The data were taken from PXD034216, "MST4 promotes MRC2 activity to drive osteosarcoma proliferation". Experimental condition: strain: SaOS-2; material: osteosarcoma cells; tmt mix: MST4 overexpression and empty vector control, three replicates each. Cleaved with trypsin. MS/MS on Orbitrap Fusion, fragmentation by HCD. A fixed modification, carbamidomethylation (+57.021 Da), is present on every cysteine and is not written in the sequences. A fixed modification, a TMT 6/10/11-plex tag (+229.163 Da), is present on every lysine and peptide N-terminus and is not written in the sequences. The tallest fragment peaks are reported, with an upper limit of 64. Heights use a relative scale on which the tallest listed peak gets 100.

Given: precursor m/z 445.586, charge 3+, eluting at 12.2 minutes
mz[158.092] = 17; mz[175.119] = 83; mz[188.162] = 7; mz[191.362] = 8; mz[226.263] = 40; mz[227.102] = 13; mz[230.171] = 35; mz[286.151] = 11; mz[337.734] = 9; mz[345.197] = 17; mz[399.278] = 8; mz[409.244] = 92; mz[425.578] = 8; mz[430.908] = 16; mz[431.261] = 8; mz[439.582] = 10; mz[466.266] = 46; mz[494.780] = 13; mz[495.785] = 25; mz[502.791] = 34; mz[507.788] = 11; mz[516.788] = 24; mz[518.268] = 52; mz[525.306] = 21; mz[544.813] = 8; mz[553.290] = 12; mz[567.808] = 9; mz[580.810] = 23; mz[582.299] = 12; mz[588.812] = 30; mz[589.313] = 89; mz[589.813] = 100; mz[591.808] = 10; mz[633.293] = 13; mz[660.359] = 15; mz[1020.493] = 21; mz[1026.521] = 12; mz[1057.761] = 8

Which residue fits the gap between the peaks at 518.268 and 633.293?
The observed gap, 115.025, agrees with the residue mass of aspartate (D), 115.027.

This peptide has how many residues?
Peptide length = 7 residues.

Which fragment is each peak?
175.119: y1 | 518.268: y4 | 633.293: y5 | 495.785: y6^2 | 345.197: b1 | 409.244: b3^2 | 466.266: b4^2 | 516.788: b5^2 | 158.092: y1-NH3 | 286.151: y2-NH3 | 507.788: b5-H2O^2 | 439.582: precursor-H2O^3 | 230.171: tag ion

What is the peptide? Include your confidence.
DKDNTQR
Assignment confidence: 99%
Other contenders: none

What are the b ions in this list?
b1, b3, b4 and b5.

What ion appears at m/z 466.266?
The annotation at m/z 466.266 is b4^2, which stands for the first 4 residues (DKDN), charge 2+.

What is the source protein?
Plectin (PLEC, Q15149), residues 2395 to 2401.

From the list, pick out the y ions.
y1, y4, y5 and y6.